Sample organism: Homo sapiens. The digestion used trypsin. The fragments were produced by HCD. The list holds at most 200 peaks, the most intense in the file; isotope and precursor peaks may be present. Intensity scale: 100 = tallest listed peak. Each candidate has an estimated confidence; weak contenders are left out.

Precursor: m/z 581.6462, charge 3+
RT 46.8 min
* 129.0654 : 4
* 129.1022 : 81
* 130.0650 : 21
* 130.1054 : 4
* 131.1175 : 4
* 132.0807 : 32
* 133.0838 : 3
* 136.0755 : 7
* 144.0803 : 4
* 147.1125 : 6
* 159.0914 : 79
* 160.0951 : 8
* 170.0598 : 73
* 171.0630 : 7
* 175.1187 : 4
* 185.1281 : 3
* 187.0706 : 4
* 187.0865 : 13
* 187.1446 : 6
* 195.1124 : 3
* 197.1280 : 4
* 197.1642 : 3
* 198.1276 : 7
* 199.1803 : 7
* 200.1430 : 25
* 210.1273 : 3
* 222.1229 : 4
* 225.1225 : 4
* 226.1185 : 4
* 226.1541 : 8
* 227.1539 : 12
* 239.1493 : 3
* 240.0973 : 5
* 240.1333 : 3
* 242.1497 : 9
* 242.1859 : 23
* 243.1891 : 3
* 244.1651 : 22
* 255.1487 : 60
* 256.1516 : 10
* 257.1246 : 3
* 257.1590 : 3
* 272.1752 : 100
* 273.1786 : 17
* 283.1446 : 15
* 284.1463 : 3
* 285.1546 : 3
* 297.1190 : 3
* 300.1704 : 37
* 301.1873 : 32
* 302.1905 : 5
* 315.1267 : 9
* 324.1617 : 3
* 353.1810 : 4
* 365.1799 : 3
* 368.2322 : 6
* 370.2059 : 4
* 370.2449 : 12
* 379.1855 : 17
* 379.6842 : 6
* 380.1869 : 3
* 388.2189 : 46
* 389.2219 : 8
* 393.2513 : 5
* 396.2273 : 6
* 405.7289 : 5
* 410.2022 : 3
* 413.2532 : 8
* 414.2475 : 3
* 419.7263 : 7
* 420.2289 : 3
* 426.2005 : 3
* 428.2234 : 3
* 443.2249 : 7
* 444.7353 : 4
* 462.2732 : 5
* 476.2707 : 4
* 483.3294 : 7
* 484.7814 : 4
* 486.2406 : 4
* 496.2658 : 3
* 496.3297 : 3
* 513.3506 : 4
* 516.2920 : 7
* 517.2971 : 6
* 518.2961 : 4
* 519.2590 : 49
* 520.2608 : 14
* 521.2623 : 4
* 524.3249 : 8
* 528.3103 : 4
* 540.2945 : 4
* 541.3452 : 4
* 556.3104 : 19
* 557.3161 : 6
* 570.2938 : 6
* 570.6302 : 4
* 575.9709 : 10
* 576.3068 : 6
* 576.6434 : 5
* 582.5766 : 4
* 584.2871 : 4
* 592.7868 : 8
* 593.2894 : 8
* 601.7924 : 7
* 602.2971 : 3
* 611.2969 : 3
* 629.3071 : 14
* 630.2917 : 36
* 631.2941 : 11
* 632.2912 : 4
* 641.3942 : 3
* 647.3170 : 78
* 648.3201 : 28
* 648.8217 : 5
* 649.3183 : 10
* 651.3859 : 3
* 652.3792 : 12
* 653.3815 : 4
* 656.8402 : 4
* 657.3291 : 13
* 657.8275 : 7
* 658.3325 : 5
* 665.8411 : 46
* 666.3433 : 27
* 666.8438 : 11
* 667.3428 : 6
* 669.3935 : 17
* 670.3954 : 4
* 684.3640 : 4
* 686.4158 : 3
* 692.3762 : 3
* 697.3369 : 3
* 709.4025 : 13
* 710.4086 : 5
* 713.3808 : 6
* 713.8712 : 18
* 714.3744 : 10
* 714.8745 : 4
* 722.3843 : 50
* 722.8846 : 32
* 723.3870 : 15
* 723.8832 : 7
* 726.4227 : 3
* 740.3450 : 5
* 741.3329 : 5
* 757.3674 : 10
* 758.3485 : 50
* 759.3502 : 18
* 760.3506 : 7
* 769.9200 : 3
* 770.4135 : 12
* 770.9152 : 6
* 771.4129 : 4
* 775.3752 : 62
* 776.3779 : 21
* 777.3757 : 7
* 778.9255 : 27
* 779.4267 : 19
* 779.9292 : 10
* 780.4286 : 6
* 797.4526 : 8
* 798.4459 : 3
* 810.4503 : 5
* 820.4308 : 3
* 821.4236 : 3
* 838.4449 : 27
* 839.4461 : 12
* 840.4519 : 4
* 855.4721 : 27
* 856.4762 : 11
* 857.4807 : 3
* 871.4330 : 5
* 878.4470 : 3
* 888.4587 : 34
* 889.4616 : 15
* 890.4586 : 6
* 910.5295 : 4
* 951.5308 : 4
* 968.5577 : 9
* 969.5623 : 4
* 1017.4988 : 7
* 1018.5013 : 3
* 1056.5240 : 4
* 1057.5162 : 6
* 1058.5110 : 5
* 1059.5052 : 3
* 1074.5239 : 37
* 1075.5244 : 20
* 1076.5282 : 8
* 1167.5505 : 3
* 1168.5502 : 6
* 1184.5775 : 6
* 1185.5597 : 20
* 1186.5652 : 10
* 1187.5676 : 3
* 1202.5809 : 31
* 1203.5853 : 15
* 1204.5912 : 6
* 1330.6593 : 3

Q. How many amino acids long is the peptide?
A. 15 residues in total.

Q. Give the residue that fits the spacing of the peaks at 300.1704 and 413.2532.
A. The gap amounts to 113.0828; the matching residue is leucine or isoleucine (L/I) at residue mass 113.0841.

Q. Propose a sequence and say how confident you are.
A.
- WLLKQGELQQMSGPK (99%)

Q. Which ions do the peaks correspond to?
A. y1 147.11, y2 244.17, y3 301.19, y4 388.22, y5 519.26, y6 647.32, y6^2+ 324.16, y7 775.38, y8 888.46, y8^2+ 444.74, y9 1017.50, y10 1074.52, y11 1202.58, y11^2+ 601.79, y12^2+ 665.84, y13^2+ 722.38, y14^2+ 778.93, b2 300.17, b3 413.25, b4 541.35, b6 726.42, b7 855.47, b8 968.56, b8^2+ 484.78, y1-18 129.10, y2-18 226.15, y4-18 370.21, y6-18 629.31, y6-17 630.29, y7-18 757.37, y7-17 758.35, y7-18^2+ 379.19, y8-17 871.43, y11-18 1184.58, y11-17 1185.56, y11-18^2+ 592.79, y12-18^2+ 656.84, y12-17^2+ 657.33, y13-18^2+ 713.38, y13-17^2+ 713.87, y14-18^2+ 769.92, y14-17^2+ 770.41, b4-17 524.32, b5-17 652.38, b6-17 709.40, b7-17 838.44, b7-17^2+ 419.73, b8-17 951.53, b8-17^2+ 476.27, b9-17^2+ 540.29, a2 272.18, a4 513.35, prec-17^3+ 575.97, internal GE 187.07, internal LQ 242.15, internal LK 242.19, internal QQ 257.12, internal KQ 257.16, internal QGE-18 297.12, internal QGE 315.13, internal LKQ 370.24, internal KQGE 443.22, internal LLKQ 483.33, imm W 159.09, y1-18 M+1 130.11, imm W M+1 160.10, internal LK M+1 243.19, a2 M+1 273.18, y3 M+1 302.19, y7-18^2+ M+1 379.68, y7-18^2+ M+2 380.19, y4 M+1 389.22, b7-17^2+ M+1 420.23, y5 M+1 520.26, y5 M+2 521.26, prec-17^3+ M+1 576.31, prec-17^3+ M+2 576.64, y11-18^2+ M+1 593.29, y11^2+ M+1 602.30, y6-17 M+1 631.29, y6 M+1 648.32, y6 M+2 649.32, b5-17 M+1 653.38, y12-17^2+ M+1 657.83, y12-17^2+ M+2 658.33, y12^2+ M+1 666.34, y12^2+ M+2 666.84, y12^2+ M+3 667.34, b6-17 M+1 710.41, y13-17^2+ M+1 714.37, y13-17^2+ M+2 714.87, y13^2+ M+1 722.88, y13^2+ M+2 723.39, y13^2+ M+3 723.88, y7-17 M+1 759.35, y7-17 M+2 760.35, y14-17^2+ M+1 770.92, y14-17^2+ M+2 771.41, y7 M+1 776.38, y7 M+2 777.38, y14^2+ M+1 779.43, y14^2+ M+2 779.93, y14^2+ M+3 780.43, b7-17 M+1 839.45, b7-17 M+2 840.45, b7 M+1 856.48, b7 M+2 857.48, y8 M+1 889.46, y8 M+2 890.46, b8 M+1 969.56, y9 M+1 1018.50, y10 M+1 1075.52, y10 M+2 1076.53, y11-17 M+1 1186.57, y11-17 M+2 1187.57, y11 M+1 1203.59, y11 M+2 1204.59

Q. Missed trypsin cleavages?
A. The missed-cleavage count is 1, with no cut after K4.

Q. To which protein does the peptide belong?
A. Ephexin-1 (NGEF, Q8N5V2), residues 489 to 503.